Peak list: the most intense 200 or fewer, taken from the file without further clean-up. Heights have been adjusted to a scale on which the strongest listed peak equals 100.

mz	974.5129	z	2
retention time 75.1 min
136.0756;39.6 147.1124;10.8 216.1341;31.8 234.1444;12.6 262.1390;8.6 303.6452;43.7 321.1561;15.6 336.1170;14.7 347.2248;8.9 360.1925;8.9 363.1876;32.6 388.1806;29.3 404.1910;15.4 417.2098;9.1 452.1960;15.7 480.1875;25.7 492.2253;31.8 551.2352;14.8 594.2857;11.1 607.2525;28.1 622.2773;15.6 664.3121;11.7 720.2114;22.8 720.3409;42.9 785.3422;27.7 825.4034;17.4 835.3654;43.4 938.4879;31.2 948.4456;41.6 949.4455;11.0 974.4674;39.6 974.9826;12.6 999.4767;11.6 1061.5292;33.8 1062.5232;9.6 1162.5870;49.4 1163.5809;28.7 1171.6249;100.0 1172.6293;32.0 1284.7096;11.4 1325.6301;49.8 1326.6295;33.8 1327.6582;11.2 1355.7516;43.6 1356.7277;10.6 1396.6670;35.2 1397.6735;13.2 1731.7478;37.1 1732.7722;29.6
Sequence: AGGYMIALPKEDQNLLSK
Match confidence: 0.90
Intensity explained: 27% | Backbone bonds with an ion: 7 of 17 | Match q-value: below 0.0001 | Taxon: Streptococcus mutans | Observed mass: 1947.011 Da
Fragment matches: 147.1124 y1 +K, 234.1444 y2 +S, 347.2248 y3 +L, 1171.6249 y10, 1284.7096 y11 +L, 1355.7516 y12 +A, 480.1875 b5, 664.3121 b7 +IA, 216.1341 y2-H2O, 452.1960 a5, 136.0756 immonium Y, 1172.6293 y10 13C
Likely also present: SKGDYAYTILDLDETDK (2+, m/z 973.96): 262.1390 y2, 363.1876 y3, 388.1806 b4, 492.2253 y4, 607.2525 y5, 622.2773 b6, 720.3409 y6, 785.3422 b7, 835.3654 y7, 948.4456 y8, 999.4767 b9, 1061.5292 y9, 1162.5870 y10

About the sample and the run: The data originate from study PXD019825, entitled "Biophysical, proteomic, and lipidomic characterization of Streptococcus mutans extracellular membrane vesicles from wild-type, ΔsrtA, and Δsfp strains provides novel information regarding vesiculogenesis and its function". The analysed material came from Streptococcus mutans serotype C. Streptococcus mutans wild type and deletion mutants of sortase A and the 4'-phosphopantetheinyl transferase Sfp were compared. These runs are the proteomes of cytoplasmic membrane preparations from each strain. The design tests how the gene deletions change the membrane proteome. Recorded for this sample: material: cytoplasmic membrane; medium: Terleckyj defined medium; genotype: srtA deletion. The protease used was trypsin. Instrument of acquisition: Q Exactive HF.